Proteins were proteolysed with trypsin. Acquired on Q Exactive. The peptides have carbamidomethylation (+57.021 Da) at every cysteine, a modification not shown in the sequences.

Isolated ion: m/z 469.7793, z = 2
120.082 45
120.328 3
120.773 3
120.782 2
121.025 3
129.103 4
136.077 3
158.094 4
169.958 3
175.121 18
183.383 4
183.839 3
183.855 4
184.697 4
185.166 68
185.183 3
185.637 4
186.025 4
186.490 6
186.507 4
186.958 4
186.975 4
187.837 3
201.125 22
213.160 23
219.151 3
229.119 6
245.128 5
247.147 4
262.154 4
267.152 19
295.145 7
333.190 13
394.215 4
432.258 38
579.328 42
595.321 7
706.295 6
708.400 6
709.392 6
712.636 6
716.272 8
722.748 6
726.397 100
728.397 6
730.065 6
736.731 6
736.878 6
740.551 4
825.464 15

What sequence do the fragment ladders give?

The precursor has m/z 469.7793 and charge 2+, which gives a neutral mass of 937.544 Da.

y series | from C-terminus | start H2O + H+ (19.018):
y1 175.121: +156.103 = R
y2 262.154: +87.033 = S
y3 333.190: +71.036 = A
y4 432.258: +99.068 = V
y5 579.328: +147.070 = F
y6 726.397: +147.069 = F
y7 825.464: +99.067 = V
From the last y ion to the intact peptide (MH+): 113.09 = L/I

This spectrum was matched to LVFFVASR, which has a computed mass of 937.539 Da. Telling L from I takes more than these masses.

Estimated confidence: 0.99
Marked peaks:
120.082 imm(F)
158.094 y1-NH3
175.121 y1
185.166 a2
213.160 b2
219.151 int. VF-CO
245.128 y2-NH3
247.147 int. VF
262.154 y2
267.152 int. FF-CO
295.145 int. FF
333.190 y3
394.215 int. VFF
432.258 y4
579.328 y5
726.397 y6
825.464 y7